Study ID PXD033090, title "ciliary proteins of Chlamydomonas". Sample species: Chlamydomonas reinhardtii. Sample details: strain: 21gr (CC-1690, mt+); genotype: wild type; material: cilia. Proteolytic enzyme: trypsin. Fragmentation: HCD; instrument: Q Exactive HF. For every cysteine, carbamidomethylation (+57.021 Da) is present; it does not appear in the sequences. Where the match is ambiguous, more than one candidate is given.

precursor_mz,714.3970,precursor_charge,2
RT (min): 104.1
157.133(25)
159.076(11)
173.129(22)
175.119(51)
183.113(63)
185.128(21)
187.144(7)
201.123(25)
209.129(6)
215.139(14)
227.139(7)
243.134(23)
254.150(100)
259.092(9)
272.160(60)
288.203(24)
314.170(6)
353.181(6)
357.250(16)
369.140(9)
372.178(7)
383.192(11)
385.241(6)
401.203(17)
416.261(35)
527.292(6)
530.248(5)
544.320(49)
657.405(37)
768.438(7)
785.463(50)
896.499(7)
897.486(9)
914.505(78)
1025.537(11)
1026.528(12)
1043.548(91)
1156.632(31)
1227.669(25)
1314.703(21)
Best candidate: ISALEEQLQQIR (confident, 99%)
Modified residues: none | Elemental formula: C61H106N18O21 | Monoisotopic mass: 1426.7780 Da | Mass error: +1.0 ppm | Cleavages seen: 11 of 11 | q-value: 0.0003 | Protein match: Keratin, type I cytoskeletal 10 (KRT10, P13645) | Position in protein: 411-422 | Protein's organism: Homo sapiens | Peptide ends: one end was not made by the enzyme | Residues the ladder does not order: none
Explained peaks:
- 157.133: internal AL-CO
- 159.076: internal SA
- 173.129: a2+
- 175.119: y1+
- 183.113: b2-H2O+
- 185.128: internal AL
- 201.123: b2+
- 215.139: internal LE-CO
- 243.134: internal LE
- 254.150: b3-H2O+
- 259.092: internal EE
- 272.160: b3+
- 288.203: y2+
- 314.170: internal ALE
- 357.250: a4+
- 372.178: internal LEE
- 385.241: b4+
- 401.203: internal SALE
- 416.261: y3+
- 527.292: y4-NH3+
- 544.320: y4+
- 657.405: y5+
- 768.438: y6-NH3+
- 785.463: y6+
- 896.499: y7-H2O+
- 897.486: y7-NH3+
- 914.505: y7+
- 1025.537: y8-H2O+
- 1026.528: y8-NH3+
- 1043.548: y8+
- 1156.632: y9+
- 1227.669: y10+
- 1314.703: y11+